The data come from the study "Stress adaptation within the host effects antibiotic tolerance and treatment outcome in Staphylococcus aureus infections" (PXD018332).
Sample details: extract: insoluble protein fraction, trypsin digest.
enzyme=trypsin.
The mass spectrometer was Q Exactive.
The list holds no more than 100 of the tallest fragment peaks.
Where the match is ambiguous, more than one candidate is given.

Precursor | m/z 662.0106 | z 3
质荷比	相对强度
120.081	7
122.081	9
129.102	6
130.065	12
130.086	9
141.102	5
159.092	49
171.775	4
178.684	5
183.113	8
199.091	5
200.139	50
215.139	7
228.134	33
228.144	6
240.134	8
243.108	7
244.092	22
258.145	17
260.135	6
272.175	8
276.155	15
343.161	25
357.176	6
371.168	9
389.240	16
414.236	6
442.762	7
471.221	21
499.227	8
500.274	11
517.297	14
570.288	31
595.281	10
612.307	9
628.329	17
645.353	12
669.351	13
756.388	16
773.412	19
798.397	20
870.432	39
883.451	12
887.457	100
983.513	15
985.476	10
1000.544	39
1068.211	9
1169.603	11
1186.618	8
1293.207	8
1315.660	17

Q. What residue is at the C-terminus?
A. That is lysine (K).

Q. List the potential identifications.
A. NIDQVVEWLNQQQIEK, 99%

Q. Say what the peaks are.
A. y1-H2O at 129.10, y1-NH3 at 130.09, Imm-W at 159.09, a2 at 200.14, b2 at 228.13, int(NQ) at 243.11, int(DQ) at 244.09, y2-H2O at 258.15, y2 at 276.16, b3 at 343.16, int(IDQ) at 357.18, int(NQQ) at 371.17, y3 at 389.24, b4 at 471.22, int(NQQQ) at 499.23, y4-NH3 at 500.27, y4 at 517.30, b5 at 570.29, y5-NH3 at 628.33, y5 at 645.35, b6 at 669.35, y6-NH3 at 756.39, y6 at 773.41, b7 at 798.40, y7-NH3 at 870.43, y7 at 887.46, y8-NH3 at 983.51, y8 at 1000.54, y9-NH3 at 1169.60, y9 at 1186.62, y10 at 1315.66